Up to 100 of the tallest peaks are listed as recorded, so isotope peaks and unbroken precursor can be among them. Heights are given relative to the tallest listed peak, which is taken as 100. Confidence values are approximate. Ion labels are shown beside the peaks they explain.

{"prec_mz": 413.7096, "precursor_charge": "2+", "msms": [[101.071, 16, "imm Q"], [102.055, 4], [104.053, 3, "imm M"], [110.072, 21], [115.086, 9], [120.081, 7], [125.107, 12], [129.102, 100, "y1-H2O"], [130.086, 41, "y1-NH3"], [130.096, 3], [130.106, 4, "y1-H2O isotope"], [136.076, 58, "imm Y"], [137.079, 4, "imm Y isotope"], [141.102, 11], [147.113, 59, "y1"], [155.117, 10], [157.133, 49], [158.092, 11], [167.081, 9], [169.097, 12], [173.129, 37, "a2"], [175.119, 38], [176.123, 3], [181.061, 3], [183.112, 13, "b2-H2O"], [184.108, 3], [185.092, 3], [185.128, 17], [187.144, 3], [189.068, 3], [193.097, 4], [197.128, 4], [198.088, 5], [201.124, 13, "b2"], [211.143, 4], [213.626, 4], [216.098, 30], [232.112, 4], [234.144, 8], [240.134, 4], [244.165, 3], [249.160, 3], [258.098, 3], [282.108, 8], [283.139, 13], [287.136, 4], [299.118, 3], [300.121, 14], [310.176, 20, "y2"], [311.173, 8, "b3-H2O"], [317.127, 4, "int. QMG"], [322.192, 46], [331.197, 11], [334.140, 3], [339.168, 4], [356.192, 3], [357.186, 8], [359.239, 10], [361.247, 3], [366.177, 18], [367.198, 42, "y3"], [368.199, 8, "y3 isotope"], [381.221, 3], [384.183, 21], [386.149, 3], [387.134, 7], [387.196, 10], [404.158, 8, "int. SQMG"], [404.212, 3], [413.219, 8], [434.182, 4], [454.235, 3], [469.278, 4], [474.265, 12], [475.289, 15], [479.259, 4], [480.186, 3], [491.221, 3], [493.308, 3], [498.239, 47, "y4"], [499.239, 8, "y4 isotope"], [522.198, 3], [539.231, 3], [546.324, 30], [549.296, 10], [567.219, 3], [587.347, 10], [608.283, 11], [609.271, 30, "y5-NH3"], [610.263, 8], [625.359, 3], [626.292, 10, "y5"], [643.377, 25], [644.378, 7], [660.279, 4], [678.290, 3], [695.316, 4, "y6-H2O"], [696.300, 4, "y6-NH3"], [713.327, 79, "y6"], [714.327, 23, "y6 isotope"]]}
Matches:
#1 LSQMGYK (prob. 99%)
Modified residues: none; Molecular formula: C36H59N9O11S; Calculated monoisotopic mass: 825.4055 Da; Share of listed intensity explained: 48%; Backbone bonds with an ion: 6 of 6; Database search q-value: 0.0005; Source protein: Multifunctional protein pyr-3 (pyr-3, Q7S8A6); Position in protein: 1386-1392; Measured neutral mass: 825.405 Da

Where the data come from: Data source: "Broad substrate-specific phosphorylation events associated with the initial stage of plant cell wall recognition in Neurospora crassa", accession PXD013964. Species of origin: Neurospora crassa. Sample conditions: strain: FGSC 2489; genotype: wild type; medium: Vogel's salts, pre-grown on 2% sucrose; treatment: glucomannodextrins; dose: 2 mM; time: 2 minute. The protease used was trypsin. The instrument was Q Exactive.